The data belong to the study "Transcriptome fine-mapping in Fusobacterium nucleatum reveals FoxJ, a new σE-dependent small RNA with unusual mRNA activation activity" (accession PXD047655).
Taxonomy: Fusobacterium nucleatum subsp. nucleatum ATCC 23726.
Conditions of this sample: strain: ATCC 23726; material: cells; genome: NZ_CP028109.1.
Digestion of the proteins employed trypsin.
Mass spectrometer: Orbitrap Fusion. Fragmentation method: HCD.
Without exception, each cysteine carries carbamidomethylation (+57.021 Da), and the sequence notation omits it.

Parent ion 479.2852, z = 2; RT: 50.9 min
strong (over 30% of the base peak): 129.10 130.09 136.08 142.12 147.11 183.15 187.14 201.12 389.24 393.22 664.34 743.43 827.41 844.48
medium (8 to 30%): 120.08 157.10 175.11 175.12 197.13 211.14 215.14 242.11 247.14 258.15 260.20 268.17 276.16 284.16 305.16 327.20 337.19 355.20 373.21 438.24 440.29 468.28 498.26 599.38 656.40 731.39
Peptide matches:
* ITSGPILEK	0.99
PTMs: none
Molecular formula: C43H76N10O14
Calculated mass: 956.5542 Da
Precursor mass error: +1.7 ppm
Intensity explained: 52%
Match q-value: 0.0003
Protein: Holliday junction branch migration complex subunit RuvB (ruvB, Q8RE97)
Residues: 82-90
Organism: Fusobacterium nucleatum
Measured neutral mass: 956.556 Da
Order not fixed by the main ion series: P5-I6
Peak identities: 129.10 is y1-H2O, 130.09 is y1-NH3, 147.11 is y1, 187.14 is a2, 197.13 is b2-H2O, 215.14 is b2, 242.11 is int SGP, 258.15 is y2-H2O, 268.17 is int GPI, 276.16 is y2, 284.16 is b3-H2O, 355.20 is int SGPI, 389.24 is y3, 438.24 is b5-H2O, 599.38 is y5, 656.40 is y6, 743.43 is y7, 844.48 is y8